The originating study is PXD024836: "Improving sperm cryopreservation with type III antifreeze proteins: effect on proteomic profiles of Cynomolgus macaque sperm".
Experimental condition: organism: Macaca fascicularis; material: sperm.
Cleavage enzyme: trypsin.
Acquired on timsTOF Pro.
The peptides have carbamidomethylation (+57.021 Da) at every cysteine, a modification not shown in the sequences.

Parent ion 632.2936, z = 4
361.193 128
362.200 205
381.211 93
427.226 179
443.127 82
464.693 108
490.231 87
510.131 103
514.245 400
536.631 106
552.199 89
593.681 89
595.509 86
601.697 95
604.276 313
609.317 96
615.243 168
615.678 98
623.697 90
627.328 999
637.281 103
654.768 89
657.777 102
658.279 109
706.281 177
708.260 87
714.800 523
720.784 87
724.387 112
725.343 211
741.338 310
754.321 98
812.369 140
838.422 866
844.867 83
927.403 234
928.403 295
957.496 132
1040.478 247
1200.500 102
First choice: IPSITDPNFINNCLDAHNEWR
Estimated probability: 98%
Close rivals: -
PTMs: only the fixed ones
Explained intensity: 65%
Bonds covered: 13 of 20
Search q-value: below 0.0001
Neutral mass: 2525.145 Da
Identified fragments: 361.193 = y2, 490.231 = y3, 514.245 = internal PSITD, 604.276 = y4, 609.317 = b6-H2O, 627.328 = b6, 657.777 = y10²⁺, 658.279 = y10²⁺ isotope, 706.281 = y11-NH3²⁺, 714.800 = y11²⁺, 724.387 = b7, 741.338 = y5, 812.369 = y6, 838.422 = b8, 844.867 = y13²⁺, 927.403 = y7, 1040.478 = y8, 1200.500 = y9